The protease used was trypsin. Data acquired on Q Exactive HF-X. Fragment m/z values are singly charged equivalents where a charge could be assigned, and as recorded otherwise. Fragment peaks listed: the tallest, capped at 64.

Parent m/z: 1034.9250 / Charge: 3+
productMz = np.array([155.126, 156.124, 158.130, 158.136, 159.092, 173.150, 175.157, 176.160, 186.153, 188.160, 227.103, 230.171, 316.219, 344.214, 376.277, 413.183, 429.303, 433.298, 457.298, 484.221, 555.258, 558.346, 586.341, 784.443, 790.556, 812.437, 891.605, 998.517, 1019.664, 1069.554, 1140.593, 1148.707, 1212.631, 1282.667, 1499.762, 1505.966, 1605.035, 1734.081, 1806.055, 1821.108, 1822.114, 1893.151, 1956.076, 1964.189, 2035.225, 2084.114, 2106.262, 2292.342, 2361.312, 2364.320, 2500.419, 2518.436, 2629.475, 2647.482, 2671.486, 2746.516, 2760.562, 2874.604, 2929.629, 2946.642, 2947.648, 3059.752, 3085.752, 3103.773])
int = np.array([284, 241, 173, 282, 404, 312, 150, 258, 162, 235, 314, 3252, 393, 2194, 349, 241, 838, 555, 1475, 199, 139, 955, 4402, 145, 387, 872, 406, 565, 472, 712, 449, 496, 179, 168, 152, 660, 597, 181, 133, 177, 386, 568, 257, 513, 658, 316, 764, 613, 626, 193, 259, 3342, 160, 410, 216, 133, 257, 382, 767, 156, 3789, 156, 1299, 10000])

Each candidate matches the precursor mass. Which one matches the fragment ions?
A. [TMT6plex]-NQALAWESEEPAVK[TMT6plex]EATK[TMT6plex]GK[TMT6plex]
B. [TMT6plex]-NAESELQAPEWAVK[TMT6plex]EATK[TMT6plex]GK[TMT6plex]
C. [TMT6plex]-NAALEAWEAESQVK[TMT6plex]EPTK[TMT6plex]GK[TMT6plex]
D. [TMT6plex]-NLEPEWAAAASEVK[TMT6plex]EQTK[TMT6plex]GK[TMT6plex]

D, peptide [TMT6plex]-NLEPEWAAAASEVK[TMT6plex]EQTK[TMT6plex]GK[TMT6plex]. Matched b and y fragment ions: 5 for A, 5 for B, 5 for C and 19 for D.

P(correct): 99%
Peak labels:
y1	376.277
y2	433.298
y3	790.556
y4	891.605
y5	1019.664
y6	1148.707
y7	1505.966
y8	1605.035
y9	1734.081
y10	1821.108
b1	344.214
b2	457.298
b3	586.341
b5	812.437
b6	998.517
b7	1069.554
b8	1140.593
b10	1282.667
b15	2084.114
y17-NH3	2500.419
a1	316.219
a2	429.303
a3	558.346
a5	784.443
internal PEW	413.183
internal PEWA	484.221
internal PEWAA	555.258
imm(W)	159.092
tag ion	230.171